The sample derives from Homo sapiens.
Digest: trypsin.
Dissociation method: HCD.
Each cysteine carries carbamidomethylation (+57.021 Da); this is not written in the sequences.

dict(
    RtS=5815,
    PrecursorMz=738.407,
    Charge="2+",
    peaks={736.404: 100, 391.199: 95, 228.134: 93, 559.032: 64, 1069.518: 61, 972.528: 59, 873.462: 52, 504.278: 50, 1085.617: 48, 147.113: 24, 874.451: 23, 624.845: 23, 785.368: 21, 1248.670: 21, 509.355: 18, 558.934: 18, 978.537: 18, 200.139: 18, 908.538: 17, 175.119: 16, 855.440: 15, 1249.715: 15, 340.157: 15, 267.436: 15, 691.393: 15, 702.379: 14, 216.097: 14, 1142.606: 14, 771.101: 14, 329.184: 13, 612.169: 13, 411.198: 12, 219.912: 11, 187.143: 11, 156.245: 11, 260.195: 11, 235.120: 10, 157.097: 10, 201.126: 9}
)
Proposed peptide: (carb)-ALYIVHPTMFIK
Estimated probability: 0.99
Modified residues: carbamylation on the N-terminus; Chemical formula: C71H110N16O16S; Explained intensity: 57%; Protein: Rho GTPase-activating protein 1 (ARHGAP1, Q07960)
Fragment ions: y1 (147.113) | a2 (200.139) | b2 (228.134) | int HP (235.120) | y2 (260.195) | b3 (391.199) | b4 (504.278) | y10²⁺ (624.845) | y6 (736.404) | y7-H2O (855.440) | y7 (873.462) | y8 (972.528) | y9 (1085.617) | y10 (1248.670)